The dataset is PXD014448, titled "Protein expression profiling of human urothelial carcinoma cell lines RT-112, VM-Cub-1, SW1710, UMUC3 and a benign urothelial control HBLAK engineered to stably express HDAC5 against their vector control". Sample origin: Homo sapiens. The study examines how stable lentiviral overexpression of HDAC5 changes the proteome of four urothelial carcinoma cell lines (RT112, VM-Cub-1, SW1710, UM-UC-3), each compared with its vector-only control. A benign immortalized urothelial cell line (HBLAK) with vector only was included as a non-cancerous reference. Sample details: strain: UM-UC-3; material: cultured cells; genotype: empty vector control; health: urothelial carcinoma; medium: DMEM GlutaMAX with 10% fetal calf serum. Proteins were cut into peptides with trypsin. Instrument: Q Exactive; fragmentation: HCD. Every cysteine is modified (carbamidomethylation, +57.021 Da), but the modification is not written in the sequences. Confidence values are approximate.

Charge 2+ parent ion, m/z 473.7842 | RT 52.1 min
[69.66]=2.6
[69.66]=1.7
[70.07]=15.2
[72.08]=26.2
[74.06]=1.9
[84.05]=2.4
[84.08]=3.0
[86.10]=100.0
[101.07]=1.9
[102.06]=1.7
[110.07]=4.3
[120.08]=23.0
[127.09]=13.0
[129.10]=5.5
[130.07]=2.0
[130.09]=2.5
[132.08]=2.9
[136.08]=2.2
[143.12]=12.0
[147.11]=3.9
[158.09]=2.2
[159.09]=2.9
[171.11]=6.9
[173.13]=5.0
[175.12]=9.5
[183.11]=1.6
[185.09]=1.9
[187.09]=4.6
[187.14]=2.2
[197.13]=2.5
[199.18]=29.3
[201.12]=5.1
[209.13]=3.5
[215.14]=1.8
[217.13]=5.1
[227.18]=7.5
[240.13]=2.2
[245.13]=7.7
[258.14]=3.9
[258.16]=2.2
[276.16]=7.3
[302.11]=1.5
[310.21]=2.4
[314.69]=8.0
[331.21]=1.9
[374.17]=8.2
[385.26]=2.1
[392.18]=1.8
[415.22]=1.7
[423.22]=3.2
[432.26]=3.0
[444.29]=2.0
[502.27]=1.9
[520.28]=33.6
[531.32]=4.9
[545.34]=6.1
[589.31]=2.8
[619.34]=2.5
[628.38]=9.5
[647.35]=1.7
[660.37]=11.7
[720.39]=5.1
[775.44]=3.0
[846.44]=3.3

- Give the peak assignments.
  70.07: imm P; 72.08: imm V; 74.06: imm T; 84.05: imm E-H2O; 84.08: imm K-NH3; 86.10: imm L/I; 102.06: imm E; 120.08: imm F; 129.10: y1-H2O; 130.09: y1-NH3; 147.11: y1; 173.13: int TV-CO; 183.11: int TV-H2O; 187.14: int LT-CO; 197.13: int VP; 199.18: a2; 201.12: int TV; 215.14: int LT; 217.13: int PF-CO; 227.18: b2; 245.13: int PF; 258.14: y2-H2O; 276.16: y2; 310.21: b3-H2O; 374.17: int PFE; 423.22: y3; 502.27: y4-H2O; 520.28: y4; 619.34: y5; 720.39: y6

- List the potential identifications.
  LLTVPFEK 99%

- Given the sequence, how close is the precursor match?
  A theoretical m/z of 473.7840 puts the error at +0.3 ppm.